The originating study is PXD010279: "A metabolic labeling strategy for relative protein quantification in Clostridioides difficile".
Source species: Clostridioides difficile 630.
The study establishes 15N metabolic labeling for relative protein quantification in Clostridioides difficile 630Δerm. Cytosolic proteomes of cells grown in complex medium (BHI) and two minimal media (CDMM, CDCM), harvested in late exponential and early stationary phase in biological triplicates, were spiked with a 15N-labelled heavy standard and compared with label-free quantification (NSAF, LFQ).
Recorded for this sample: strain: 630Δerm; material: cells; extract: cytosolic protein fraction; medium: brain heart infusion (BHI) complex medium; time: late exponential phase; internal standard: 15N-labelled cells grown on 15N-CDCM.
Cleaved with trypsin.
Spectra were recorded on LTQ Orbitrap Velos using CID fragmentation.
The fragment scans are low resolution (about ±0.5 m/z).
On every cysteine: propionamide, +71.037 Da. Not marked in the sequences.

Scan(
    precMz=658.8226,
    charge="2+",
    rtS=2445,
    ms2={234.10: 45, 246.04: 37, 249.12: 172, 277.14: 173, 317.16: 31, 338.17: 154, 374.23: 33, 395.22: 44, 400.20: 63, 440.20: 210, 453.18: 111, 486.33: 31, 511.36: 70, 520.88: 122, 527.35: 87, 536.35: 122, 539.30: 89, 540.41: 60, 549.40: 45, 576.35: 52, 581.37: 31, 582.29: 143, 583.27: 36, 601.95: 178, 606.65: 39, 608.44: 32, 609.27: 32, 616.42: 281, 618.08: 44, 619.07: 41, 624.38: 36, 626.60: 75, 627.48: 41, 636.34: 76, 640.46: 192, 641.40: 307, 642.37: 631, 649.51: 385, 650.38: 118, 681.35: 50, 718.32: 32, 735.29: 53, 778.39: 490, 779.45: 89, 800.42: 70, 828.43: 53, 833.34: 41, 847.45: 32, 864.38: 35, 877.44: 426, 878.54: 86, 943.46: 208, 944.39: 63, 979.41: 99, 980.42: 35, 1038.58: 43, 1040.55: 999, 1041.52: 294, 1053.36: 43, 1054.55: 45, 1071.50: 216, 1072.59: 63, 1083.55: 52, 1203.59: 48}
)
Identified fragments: {"1040.55": "y9", "778.39": "y7", "877.44": "y8", "649.51": "p-H2O(2+)", "1041.52": "y9 iso1", "440.20": "b3", "277.14": "b2", "249.12": "a2", "520.88": "y9(2+)", "779.45": "y7 iso1", "539.30": "b4", "878.54": "y8 iso1", "636.34": "b5-H2O", "511.36": "a4", "1083.55": "b9", "576.35": "y5", "1203.59": "y10", "234.10": "y2"}
Peptide call: IYYVDSNEVSK
Confidence in the match: 99%
Modifications: none
Theoretical neutral mass: 1315.6296 Da
Precursor error: +0.8 ppm
Bond coverage: 6 of 10
Source protein: DNA polymerase I (polA, Q18AY7)
Taxon: Clostridioides difficile
Residues the ladder does not order: D5-S6, N7-V9, S10-K11